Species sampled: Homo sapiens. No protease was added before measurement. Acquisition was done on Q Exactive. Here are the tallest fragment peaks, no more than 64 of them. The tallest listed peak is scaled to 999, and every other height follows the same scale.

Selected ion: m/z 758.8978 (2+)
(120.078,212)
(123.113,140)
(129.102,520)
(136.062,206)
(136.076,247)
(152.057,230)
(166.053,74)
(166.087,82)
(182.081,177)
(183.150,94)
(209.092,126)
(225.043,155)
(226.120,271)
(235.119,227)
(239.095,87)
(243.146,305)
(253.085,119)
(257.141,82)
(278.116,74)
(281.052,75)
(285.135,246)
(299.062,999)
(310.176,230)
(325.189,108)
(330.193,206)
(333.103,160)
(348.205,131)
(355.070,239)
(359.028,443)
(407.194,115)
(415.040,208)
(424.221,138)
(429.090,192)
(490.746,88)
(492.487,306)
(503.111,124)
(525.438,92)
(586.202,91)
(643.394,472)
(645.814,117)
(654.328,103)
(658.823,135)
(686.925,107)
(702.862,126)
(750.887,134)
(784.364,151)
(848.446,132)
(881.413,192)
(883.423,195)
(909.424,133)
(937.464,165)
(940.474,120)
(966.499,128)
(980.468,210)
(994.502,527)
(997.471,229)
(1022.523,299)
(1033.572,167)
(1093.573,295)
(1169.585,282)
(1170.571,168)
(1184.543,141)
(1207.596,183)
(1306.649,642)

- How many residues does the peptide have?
  13 residues in total.

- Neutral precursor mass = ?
  The value is 1515.781 Da, the product of (m/z − 1.00728) and 2.

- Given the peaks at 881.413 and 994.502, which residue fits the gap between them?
  Delta = 113.089; match: leucine or isoleucine (L/I) (residue mass 113.084).

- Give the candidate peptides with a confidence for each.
  LPHFSSPDLVNKY
Reliability: 99%

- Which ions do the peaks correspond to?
  120.08 = immonium F, 136.08 = immonium Y, 182.08 = y1, 183.15 = a2, 310.18 = y2, 330.19 = b3-18, 348.21 = b3, 407.19 = y3-17, 424.22 = y3, 848.45 = y7, 881.41 = b8, 994.50 = b9, 1022.52 = y9, 1093.57 = b10, 1169.59 = y10, 1207.60 = b11, 1306.65 = y11